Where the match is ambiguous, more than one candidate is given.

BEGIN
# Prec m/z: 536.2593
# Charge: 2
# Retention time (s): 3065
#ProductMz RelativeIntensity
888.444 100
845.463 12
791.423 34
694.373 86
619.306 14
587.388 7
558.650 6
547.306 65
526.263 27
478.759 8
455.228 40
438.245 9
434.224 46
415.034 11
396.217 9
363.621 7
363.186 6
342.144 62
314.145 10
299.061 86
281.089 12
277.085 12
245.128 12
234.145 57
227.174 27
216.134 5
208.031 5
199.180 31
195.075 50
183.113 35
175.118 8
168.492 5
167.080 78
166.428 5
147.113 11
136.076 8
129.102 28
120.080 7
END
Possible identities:
  LS[+79.9663]PFLAESK [secure]
Modified residues: phosphorylation on S2 | Mass error: -0.8 ppm | Intensity explained: 38% | Bond coverage: 7 of 8 | Source protein: Trinucleotide repeat-containing gene 18 protein (TNRC18, O15417) | Residues: 262-270 | Taxon: Homo sapiens | Neutral mass: 1070.504 Da | Order not shown by the fragments: L1-S2
Explained peaks:
120.080 → imm F
129.102 → y1-H2O
147.113 → y1
183.113 → b2-H3PO4
216.134 → y2-H2O
234.145 → y2
281.089 → b2
363.186 → y3
396.217 → y7^2
434.224 → y4
547.306 → y5
694.373 → y6
791.423 → y7

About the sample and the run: Biological source: Homo sapiens. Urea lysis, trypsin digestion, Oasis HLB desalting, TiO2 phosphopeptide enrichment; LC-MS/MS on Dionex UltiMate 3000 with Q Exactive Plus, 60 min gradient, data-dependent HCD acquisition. Sample conditions: material: cancer cell line. The digesting enzyme was trypsin. The spectra were recorded on Q Exactive Plus.